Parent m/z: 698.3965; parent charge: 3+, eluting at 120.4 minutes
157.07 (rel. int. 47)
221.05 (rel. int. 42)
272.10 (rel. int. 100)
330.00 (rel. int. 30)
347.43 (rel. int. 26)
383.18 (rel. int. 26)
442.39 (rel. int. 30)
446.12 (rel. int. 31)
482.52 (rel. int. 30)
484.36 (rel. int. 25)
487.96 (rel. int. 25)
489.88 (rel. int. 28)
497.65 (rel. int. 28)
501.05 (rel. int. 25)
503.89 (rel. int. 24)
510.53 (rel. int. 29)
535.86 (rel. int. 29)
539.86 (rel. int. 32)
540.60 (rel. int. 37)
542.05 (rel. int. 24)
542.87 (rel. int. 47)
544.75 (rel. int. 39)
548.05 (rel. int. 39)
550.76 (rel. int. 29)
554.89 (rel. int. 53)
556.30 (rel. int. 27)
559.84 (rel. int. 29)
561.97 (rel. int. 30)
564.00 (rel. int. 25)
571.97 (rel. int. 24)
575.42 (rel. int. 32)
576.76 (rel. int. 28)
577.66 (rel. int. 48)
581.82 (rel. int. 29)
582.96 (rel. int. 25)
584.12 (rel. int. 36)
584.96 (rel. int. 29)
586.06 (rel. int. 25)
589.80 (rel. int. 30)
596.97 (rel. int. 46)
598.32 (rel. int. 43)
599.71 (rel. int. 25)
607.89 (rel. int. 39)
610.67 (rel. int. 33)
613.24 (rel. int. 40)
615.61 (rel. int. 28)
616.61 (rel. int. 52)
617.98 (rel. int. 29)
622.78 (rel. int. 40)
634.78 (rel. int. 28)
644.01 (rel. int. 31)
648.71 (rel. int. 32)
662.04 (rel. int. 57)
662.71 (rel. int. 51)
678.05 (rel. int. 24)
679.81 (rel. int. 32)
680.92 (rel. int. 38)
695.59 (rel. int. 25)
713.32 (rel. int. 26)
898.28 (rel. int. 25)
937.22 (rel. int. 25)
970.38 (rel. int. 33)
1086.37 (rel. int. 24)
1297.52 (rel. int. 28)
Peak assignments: 157.07 = a2 or y1-18, 272.10 = y2, 503.89 = y13^3, 556.30 = a7, 584.12 = b7, 610.67 = b13^2, 613.24 = y5, 898.28 = y17^2, 970.38 = y8
Candidates, best first:
- AIIAAGSQAVKLPFIPEDPR: 0.90
Modifications: none; Calculated mass: 2092.1681 Da; Intensity explained: 17%; Measured neutral mass: 2092.168 Da; Order not fixed by the main ion series: A1-I3, A4-S7, Q8-L12, F14-I15, P16-D18, P19-R20

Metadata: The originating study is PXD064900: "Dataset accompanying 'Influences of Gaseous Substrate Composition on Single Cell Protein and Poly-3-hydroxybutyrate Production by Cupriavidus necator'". Organism: Cupriavidus necator H16. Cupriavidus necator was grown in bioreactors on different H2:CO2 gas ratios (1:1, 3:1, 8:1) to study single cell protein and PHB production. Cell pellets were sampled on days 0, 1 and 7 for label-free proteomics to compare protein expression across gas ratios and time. Cell lysis and trypsin digestion by pressure cycling; nanoLC 240 min on Ultimate 3000 with Orbitrap Fusion Lumos, data-dependent OT-IT acquisition; label-free quantification in Proteome Discoverer. Recorded for this sample: strain: H16 (ATCC 17699); material: cell pellet; medium: defined minimal medium DSM 55 modified. Digested with trypsin. Instrument = Orbitrap Fusion Lumos. Fragments were measured at unit resolution, so match them within 0.5 m/z.